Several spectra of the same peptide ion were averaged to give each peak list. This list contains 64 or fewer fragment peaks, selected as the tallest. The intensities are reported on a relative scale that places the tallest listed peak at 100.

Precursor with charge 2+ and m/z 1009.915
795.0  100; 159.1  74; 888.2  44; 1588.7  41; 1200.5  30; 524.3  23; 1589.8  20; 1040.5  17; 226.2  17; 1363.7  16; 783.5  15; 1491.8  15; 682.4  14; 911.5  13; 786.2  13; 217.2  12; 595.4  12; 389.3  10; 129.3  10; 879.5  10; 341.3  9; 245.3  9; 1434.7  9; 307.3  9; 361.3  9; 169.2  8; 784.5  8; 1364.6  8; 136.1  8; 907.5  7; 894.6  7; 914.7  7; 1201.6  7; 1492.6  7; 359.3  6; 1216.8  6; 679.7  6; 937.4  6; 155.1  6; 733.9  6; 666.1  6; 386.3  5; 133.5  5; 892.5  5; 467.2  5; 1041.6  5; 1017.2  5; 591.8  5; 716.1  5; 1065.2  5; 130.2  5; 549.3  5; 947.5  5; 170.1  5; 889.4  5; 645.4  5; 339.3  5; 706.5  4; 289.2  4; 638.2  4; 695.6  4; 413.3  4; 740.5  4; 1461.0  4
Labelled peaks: y2 at 307.3, y3 at 467.2, y4 at 524.3, y5 at 595.4, y6 at 682.4, y7 at 783.5, y8 at 911.5, y9 at 1040.5, y10 at 1200.5, y11 at 1363.7, y12 at 1434.7, y13 at 1491.8, y14 at 1588.7, y14(2+) at 795.0, y15(2+) at 888.2, b2 at 245.3, y1-18 at 129.3, y2-18 at 289.2, y8-17 at 894.6, y14-18(2+) at 786.2, b3-18 at 413.3, a2 at 217.2, immonium Y at 136.1, immonium W at 159.1, y7+i at 784.5, y9+i at 1041.6, y10+i at 1201.6, y11+i at 1364.6, y13+i at 1492.6, y14+i at 1589.8
Plausible peptides:
* LMWPGAYC(+57.02)EQTSAGC(+57.02)C(+57.02)K: 0.99
Modifications: carbamidomethylation on C8, carbamidomethylation on C15 and carbamidomethylation on C16
Formula: C84H127N23O27S4
Matched intensity: 73%
Backbone bonds with an ion: 14 of 16
Stretches of unproven order: L1-M2, C16-K17

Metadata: The sample comes from Zea mays. The spectra were recorded with HCD fragmentation. Fragment tolerance: 0.5 m/z.